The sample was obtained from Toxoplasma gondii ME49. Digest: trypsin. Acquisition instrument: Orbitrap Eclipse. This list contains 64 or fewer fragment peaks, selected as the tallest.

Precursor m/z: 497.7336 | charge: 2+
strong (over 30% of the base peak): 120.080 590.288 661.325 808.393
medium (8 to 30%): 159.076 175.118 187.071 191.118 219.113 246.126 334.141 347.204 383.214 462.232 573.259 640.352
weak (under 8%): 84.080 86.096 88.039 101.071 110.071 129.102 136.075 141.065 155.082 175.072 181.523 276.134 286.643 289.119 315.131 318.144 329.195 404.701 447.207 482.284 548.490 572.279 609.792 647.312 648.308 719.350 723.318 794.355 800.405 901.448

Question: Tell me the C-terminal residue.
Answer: Arginine, symbol R.

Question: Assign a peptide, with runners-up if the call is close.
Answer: DAFAQDATR (very strong, 99%)

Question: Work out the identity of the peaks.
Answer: 175.118: y1, 347.204: y3, 462.232: y4, 590.288: y5, 661.325: y6, 808.393: y7, 404.701: y7^2+, 187.071: b2, 334.141: b3, 329.195: y3-H2O, 572.279: y5-H2O, 573.259: y5-NH3, 286.643: y5-H2O^2+, 88.039: a1, 159.076: a2, 191.118: internal-AF-CO, 219.113: internal-AF, 315.131: internal-AQD, 101.071: immonium Q, 120.080: immonium F

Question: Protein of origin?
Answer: Uncharacterized protein (TGME49_235380, S8EZW4), residues 207 to 215.

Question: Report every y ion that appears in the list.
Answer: y1, y3, y4, y5, y6 and y7.

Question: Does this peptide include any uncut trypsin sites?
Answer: None were missed.

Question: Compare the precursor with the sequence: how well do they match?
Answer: Error +1.1 ppm vs. calculated m/z 497.7331.